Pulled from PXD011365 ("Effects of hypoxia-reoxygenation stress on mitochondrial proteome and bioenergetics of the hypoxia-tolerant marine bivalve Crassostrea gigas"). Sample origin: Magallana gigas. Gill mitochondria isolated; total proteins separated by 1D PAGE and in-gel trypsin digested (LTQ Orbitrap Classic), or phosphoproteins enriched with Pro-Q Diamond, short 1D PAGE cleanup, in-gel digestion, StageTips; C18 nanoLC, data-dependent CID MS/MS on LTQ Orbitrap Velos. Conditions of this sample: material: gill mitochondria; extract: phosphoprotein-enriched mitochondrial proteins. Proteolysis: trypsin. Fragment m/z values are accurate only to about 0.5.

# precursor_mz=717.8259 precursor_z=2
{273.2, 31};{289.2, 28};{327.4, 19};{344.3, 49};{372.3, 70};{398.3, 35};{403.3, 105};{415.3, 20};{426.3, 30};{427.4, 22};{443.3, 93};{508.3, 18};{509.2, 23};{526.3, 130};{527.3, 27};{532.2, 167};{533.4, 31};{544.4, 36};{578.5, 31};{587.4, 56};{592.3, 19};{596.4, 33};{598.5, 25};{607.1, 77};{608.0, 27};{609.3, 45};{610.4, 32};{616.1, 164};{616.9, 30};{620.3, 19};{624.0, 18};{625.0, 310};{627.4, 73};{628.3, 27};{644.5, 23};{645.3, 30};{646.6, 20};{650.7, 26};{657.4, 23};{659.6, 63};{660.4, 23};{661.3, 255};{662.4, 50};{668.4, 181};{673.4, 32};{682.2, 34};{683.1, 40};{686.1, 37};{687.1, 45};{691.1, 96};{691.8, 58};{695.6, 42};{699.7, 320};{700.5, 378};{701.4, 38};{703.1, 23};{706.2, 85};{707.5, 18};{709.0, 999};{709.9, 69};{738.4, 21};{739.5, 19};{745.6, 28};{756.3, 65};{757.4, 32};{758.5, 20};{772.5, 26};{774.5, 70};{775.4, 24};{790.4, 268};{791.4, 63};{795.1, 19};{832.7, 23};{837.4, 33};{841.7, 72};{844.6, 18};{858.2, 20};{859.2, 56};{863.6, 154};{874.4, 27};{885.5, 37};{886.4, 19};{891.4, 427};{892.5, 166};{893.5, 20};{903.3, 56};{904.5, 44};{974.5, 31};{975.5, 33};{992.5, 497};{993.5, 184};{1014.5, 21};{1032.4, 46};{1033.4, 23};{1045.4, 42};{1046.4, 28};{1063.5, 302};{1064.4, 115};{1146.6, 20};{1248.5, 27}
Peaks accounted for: [(289.2, "y2"), (344.3, "a4"), (372.3, "b4"), (403.3, "y3"), (415.3, "a5"), (426.3, "b5-NH3"), (443.3, "b5"), (526.3, "b6-H2O"), (532.2, "y4"), (533.4, "y4 M+1"), (544.4, "b6"), (616.1, "y11-H2O^2"), (625.0, "y11^2"), (627.4, "b7-H2O"), (645.3, "b7"), (661.3, "y5"), (662.4, "y5 M+1"), (668.4, "y12^2"), (709.0, "parent-H2O^2"), (756.3, "b8-H2O"), (772.5, "y6-H2O"), (774.5, "b8"), (775.4, "b8 M+1"), (790.4, "y6"), (791.4, "y6 M+1"), (874.4, "y7-NH3"), (885.5, "b9-H2O"), (891.4, "y7"), (892.5, "y7 M+1"), (974.5, "y8-H2O"), (975.5, "y8-NH3"), (992.5, "y8"), (993.5, "y8 M+1"), (1014.5, "b10-H2O"), (1032.4, "b10"), (1033.4, "b10 M+1"), (1045.4, "y9-H2O"), (1063.5, "y9"), (1064.4, "y9 M+1"), (1146.6, "b11"), (1248.5, "y11")]
Sequence: VSGQATTEEENNR (confidence 0.99)
PTMs: none
Mass error: -0.7 ppm
Explained intensity: 66%
Backbone bonds with an ion: 10 of 12
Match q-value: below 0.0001
Order not fixed by the main ion series: G3-Q4, N12-R13